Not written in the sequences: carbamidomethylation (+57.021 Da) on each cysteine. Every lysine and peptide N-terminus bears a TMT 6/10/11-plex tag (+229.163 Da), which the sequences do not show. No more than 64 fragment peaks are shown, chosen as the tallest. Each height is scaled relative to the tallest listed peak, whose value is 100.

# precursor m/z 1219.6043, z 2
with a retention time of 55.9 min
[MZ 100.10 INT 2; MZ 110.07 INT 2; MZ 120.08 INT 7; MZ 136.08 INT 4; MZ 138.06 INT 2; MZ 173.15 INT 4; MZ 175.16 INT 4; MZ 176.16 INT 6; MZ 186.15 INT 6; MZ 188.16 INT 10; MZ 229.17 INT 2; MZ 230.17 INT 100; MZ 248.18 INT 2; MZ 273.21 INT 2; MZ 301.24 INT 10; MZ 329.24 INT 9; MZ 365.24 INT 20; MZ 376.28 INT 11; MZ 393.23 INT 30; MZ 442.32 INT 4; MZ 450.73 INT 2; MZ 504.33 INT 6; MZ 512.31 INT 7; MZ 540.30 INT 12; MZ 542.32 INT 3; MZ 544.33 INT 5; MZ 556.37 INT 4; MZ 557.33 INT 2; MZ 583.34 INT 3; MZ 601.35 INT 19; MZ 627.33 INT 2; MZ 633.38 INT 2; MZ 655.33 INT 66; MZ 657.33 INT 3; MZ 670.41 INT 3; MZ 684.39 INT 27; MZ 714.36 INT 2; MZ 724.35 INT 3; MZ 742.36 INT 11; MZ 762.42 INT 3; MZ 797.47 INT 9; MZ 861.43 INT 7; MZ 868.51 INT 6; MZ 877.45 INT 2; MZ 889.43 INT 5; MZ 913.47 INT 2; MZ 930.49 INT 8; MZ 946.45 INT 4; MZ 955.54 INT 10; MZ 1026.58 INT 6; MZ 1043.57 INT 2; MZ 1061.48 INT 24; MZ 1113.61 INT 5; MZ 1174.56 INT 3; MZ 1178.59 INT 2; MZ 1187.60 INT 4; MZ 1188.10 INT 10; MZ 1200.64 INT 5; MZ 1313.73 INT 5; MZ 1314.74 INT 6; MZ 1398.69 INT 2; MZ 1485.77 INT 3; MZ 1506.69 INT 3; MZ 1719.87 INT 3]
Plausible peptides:
1) YFDSFGDLSSASAIM[Oxidation]GN[Ammonia-loss]AK | 75%
Neutral mass: 2437.194 Da
Identified fragments: Imm-F (120.08), Imm-Y (136.08), intact tag (230.17), a1+ (365.24), y1+ (376.28), b1+ (393.23), a2+ (512.31), b2+ (540.30), y3+ (544.33), y4-H2O+ (583.34), y4+ (601.35), a3+ (627.33), b3+ (655.33), y5-CH4SO+ (684.39), a4+ (714.36), b4-H2O+ (724.35), b4+ (742.36), y6-CH4SO+ (797.47), a5+ (861.43), y7-CH4SO+ (868.51), b5+ (889.43), b6+ (946.45), y8-CH4SO+ (955.54), y9-CH4SO+ (1026.58), b7+ (1061.48), y10-CH4SO+ (1113.61), b8+ (1174.56), prec-CH4SO++ (1187.60), prec-CH4SO++ isotope (1188.10), y11-CH4SO+ (1200.64), y12-CH4SO+ (1313.73), y12-CH4SO+ isotope (1314.74), y14-CH4SO+ (1485.77), b12+ (1506.69), y16-CH4SO+ (1719.87)

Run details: The sample derives from Mus musculus. Sample details: strain: C57BL/6 background; material: tibialis anterior muscle; health: mixed: healthy and Duchenne muscular dystrophy models; multiplexed genotypes: wild type, mdx, mdx52 (3 mice each); fraction: IEF fraction 22. The proteins had been digested by trypsin. Acquisition: HCD on Q Exactive.